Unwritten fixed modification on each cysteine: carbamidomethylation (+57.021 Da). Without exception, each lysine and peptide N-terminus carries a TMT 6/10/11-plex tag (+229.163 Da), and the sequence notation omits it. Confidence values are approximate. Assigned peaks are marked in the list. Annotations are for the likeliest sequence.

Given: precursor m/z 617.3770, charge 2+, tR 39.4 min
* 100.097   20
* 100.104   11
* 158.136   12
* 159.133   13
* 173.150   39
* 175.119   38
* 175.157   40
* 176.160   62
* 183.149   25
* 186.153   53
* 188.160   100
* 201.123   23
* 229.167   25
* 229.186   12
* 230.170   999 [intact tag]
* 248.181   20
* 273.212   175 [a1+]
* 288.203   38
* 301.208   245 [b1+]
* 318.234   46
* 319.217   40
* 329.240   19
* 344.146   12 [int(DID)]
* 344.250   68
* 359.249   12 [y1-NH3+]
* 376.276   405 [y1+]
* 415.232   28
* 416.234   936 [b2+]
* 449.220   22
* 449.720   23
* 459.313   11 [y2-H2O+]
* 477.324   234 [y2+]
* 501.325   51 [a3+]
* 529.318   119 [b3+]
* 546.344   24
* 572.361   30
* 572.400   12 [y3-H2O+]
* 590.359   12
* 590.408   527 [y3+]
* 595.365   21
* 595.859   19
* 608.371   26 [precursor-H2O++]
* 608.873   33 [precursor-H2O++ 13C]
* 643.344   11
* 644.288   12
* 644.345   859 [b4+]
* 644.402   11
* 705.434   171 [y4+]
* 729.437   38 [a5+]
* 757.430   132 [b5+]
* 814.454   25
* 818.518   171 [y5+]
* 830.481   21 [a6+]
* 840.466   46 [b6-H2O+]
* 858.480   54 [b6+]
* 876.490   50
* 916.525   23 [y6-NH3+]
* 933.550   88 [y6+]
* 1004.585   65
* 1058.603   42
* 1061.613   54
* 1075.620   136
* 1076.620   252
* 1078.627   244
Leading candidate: ADIDLTK
Assignment confidence: highly likely
Competing matches: ADLDITK [less likely]
I/L variants: identical fragment masses.
Modifications: only the fixed ones | Chemical formula: C49[13C]8H98N10[15N]2O17 | Monoisotopic mass: 1232.7382 Da | Share of listed intensity explained: 75% | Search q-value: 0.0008 | Residues the ladder does not order: none

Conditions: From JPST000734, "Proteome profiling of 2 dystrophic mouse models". The analysed material came from Mus musculus. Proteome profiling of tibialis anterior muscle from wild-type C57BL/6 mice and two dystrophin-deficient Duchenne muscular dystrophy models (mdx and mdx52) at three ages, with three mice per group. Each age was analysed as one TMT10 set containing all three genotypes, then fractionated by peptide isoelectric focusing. Conditions of this sample: strain: C57BL/6 background; material: tibialis anterior muscle; health: mixed: healthy and Duchenne muscular dystrophy models; time: 80 weeks of age; multiplexed genotypes: wild type, mdx, mdx52 (3 mice each); fraction: IEF fraction 25. Protein cleavage by trypsin. The instrument was Q Exactive, and the fragmentation method was HCD.